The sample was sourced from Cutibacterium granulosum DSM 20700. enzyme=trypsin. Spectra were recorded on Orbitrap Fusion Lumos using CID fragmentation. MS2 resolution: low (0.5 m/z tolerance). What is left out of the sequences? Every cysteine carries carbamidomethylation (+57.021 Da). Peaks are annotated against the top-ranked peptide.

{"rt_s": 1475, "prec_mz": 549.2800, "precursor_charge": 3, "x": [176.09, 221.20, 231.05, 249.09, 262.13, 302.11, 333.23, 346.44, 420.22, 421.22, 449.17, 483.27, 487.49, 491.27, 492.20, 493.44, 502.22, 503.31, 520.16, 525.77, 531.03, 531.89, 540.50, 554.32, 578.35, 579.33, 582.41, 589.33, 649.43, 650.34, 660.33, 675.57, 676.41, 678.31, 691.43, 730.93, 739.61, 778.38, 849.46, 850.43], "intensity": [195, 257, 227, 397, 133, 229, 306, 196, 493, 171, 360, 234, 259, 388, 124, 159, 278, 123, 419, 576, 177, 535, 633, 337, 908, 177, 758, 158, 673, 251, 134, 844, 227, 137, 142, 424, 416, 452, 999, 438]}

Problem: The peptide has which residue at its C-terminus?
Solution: Arginine (R)

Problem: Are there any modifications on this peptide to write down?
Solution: No, none.

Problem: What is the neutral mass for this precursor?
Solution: Multiplying (m/z − 1.00728) by 3 gives a neutral mass of 1644.818 Da.

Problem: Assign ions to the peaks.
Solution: 554.32 is y5; 691.43 is y6; 346.44 is y6++; 531.89 is y11++; 582.41 is y12++; 675.57 is y13++; 739.61 is y14++; 493.44 is y14+++; 525.77 is y15+++; 483.27 is b4

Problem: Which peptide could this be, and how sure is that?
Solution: APQWTGGGTVHGPQPR [near certain, 99%]

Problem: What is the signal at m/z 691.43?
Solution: The peak at m/z 691.43 comes from y6, that is, the last 6 residues (HGPQPR), charge 1+.

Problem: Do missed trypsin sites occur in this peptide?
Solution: None were missed.